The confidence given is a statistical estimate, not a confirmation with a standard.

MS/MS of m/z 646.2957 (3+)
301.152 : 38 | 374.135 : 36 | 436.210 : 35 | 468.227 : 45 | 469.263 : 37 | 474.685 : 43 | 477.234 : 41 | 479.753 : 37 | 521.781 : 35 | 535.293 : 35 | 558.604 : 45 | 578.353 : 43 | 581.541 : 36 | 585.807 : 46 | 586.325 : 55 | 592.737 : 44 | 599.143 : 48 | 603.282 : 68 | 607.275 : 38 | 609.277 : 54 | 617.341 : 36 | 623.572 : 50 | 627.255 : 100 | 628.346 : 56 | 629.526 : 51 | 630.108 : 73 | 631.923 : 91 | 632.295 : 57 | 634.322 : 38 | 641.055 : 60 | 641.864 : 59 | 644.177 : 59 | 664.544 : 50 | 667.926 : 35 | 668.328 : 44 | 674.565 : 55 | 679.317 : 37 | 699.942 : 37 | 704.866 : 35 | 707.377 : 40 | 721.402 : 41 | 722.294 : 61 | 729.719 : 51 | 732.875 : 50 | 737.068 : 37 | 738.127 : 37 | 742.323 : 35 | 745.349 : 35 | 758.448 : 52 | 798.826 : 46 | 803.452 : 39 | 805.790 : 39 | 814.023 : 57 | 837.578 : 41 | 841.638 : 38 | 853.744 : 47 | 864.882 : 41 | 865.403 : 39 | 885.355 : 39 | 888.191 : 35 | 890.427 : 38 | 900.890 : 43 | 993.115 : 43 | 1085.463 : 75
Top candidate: HASMAEPKTVYWDRDM
ID confidence: high, 90%
Could also be: -
Intensity explained: 15%
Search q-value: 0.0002
Protein: Beta-2-microglobulin (B2m, P01887)
Location: 104-119
Order taken from the database: H1-A2, S3-E6, W12-M16
Labelled peaks: 627.255: b6+; 1085.463: y8+; 722.294: y5+; 468.227: b9-H2O++; 864.882: y14++; 477.234: b9++; 885.355: y6+; 607.275: y9++

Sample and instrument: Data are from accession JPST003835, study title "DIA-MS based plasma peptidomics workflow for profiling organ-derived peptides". The sample was prepared from Mus musculus. Experimental condition: material: kidney; extract: endogenous peptide extract. Note that the peptides were measured with no protease digestion. Note that the instrument was timsTOF HT.